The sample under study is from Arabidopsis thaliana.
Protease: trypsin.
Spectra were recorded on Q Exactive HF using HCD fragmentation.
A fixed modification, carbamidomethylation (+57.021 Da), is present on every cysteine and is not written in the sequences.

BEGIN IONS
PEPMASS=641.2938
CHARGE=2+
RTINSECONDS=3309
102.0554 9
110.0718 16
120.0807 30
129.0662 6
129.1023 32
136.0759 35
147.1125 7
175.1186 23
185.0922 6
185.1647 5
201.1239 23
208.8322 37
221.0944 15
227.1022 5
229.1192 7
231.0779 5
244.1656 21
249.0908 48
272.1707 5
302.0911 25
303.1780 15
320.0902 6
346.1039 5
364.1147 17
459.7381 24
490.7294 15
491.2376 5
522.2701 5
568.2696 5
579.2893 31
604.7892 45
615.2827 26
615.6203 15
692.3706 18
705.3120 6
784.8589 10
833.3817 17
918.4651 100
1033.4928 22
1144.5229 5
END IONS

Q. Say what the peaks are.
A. 175.1186 y1 +R, 303.1780 y2 +Q, 579.2893 y4 +FE, 692.3706 y5 +I, 918.4651 y7 +PE, 459.7381 y7^2, 1033.4928 y8 +D, 249.0908 b2 +M[+15.9949]T, 364.1147 b3 +D, 185.0922 b2-CH4SO, 231.0779 b2-H2O, 346.1039 b3-H2O, 221.0944 a2, 227.1022 internal PE, 102.0554 Imm-E, 120.0807 Imm-F

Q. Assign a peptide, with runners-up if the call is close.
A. M[+15.9949]TDPEIFEQR (near certain)

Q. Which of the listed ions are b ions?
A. b2 and b3.

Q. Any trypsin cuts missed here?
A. None present.

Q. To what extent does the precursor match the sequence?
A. The deviation from the calculated m/z of 641.2926 is +1.8 ppm.